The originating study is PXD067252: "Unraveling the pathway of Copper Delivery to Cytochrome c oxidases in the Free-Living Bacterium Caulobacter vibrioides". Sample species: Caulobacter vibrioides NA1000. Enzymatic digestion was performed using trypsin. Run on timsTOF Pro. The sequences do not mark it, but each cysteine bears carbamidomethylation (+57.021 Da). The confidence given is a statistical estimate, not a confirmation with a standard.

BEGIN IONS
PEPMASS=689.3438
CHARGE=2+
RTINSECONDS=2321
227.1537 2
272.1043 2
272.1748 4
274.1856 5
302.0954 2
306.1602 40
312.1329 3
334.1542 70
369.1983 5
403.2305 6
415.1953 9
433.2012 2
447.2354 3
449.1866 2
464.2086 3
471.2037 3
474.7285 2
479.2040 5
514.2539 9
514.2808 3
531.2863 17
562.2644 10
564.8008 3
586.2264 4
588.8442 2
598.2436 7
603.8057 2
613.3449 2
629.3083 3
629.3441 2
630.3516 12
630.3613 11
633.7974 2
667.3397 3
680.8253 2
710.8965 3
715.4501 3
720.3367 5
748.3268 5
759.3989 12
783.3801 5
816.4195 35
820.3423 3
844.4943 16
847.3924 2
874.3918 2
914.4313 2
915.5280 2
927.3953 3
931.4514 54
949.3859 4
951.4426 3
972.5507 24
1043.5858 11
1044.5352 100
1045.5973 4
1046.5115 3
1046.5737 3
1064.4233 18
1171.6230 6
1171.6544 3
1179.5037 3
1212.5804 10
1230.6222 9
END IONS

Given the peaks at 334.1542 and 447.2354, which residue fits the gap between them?
Taking the difference yields 113.0812, in agreement with leucine or isoleucine (L/I), residue mass 113.0841.

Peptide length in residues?
Length: 11 residues.

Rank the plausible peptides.
FWLDGEVQEVR [99%]

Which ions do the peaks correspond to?
274.19 → y2
302.10 → int. DGE
306.16 → a2
334.15 → b2
403.23 → y3
415.20 → int. WLD
447.24 → b3
514.25 → y4-NH3
531.29 → y4
562.26 → b4
630.36 → y5
680.83 → p-NH3^2
720.34 → a6
748.33 → b6
759.40 → y6
816.42 → y7
847.39 → b7
914.43 → y8-NH3
931.45 → y8
1044.54 → y9
1212.58 → y10-H2O
1230.62 → y10

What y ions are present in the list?
y2, y3, y4, y5, y6, y7, y8, y9 and y10.

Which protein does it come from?
Xanthine dehydrogenase small subunit (CCNA_02702, A0A0H3CB95), residues 7 to 17.